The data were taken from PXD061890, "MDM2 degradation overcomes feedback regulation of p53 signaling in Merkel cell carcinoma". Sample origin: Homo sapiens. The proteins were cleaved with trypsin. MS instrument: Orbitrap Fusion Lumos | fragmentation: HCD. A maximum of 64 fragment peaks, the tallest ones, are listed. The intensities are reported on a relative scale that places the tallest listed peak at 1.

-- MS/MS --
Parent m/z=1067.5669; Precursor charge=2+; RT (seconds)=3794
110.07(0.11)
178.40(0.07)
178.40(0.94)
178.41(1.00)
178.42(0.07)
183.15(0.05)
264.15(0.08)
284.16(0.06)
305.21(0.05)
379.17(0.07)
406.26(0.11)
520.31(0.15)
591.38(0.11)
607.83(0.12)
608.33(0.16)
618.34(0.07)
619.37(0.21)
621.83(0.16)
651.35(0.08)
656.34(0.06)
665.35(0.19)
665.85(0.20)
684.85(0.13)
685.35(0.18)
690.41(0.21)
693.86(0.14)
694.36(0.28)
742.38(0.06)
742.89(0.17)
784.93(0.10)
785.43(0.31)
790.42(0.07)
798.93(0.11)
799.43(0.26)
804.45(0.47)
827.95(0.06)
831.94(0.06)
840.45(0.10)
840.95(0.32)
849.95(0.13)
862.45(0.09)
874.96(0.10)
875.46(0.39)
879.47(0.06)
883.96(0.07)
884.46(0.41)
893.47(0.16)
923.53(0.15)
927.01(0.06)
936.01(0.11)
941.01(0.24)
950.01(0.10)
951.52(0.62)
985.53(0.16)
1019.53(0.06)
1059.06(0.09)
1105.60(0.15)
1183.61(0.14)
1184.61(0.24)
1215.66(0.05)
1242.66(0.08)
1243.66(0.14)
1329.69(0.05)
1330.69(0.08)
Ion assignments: y12 at 1183.61 | y13 at 1330.69 | y13 2+ at 665.85 | b1 at 406.26 | b2 at 520.31 | b3 at 619.37 | b4 at 690.41 | b5 at 804.45 | b6 at 951.52 | b8 at 1105.60 | b9 at 1242.66 | b9 2+ at 621.83 | b10 at 1329.69 | b10 2+ at 665.35 | b11 2+ at 693.86 | b12 2+ at 742.38 | b13 2+ at 798.93 | b10-H2O 2+ at 656.34 | b11-H2O 2+ at 684.85 | b14-H2O 2+ at 840.45 | b15-H2O 2+ at 883.96 | a3 at 591.38 | a6 at 923.53 | precursor-NH3 2+ at 1059.06 | internal PGHS at 379.17 | imm H at 110.07 | whole tag at 305.21 | b11-H2O 2+ 13C at 685.35
ID: [TMTpro]-TNVANFPGHSGPITSIAF
P(correct): 99%
Explained intensity: 38%
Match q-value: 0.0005
Protein match: Pre-mRNA-processing factor 19 (PRPF19, Q9UMS4)
Residues: 383-400
Observed mass: 2133.119 Da